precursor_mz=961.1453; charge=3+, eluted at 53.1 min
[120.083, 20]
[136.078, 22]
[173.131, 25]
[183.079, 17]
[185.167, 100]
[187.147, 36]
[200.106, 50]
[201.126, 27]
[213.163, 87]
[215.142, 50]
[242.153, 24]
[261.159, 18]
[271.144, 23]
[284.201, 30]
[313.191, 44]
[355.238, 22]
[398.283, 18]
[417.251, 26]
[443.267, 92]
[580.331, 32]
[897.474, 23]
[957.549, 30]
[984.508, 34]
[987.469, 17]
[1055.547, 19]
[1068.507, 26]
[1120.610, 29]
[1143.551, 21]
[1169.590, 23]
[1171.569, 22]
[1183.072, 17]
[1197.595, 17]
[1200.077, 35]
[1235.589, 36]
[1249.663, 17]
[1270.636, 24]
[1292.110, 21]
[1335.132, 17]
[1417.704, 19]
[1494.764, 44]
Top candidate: VIAQAGGPDVYYTEFTNASSMVHPQAK
Assignment confidence: 90%
Modified residues: none
Chemical formula: C128H193N33O41S
Theoretical neutral mass: 2880.3752 Da
Precursor mass error: +13.5 ppm
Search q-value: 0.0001
Neutral mass: 2880.414 Da
Order taken from the database: V1-I2, G6-V10, Y11-E14, S20-V22, P24-K27
Assignments: 120.083 [F immonium], 136.078 [Y immonium], 185.167 [a2], 200.106 [int. AQ], 201.126 [y2-NH3], 213.163 [b2], 271.144 [int. AQA], 284.201 [b3], 313.191 [int. IAQ], 443.267 [y4], 580.331 [y5], 897.474 [y8], 984.508 [y9], 987.469 [y17^2], 1055.547 [y10], 1169.590 [y11], 1200.077 [y22^2], 1235.589 [y23^2], 1270.636 [y12], 1335.132 [y25^2], 1417.704 [y13]
Probable co-eluting peptide: TLLENTEYGLEIQGVNK, charge 2, m/z 961.01; its peaks: 215.142 [b2], 261.159 [y2], 417.251 [y4], 957.549 [y9], 1120.610 [y10], 1249.663 [y11]

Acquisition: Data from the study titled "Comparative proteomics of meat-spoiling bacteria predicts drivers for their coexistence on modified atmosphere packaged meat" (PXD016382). Recorded for this sample: material: bacterial cells; medium: meat simulation medium; time: exponential growth phase. Digestion: trypsin. Which instrument and fragmentation? Q Exactive HF-X and HCD.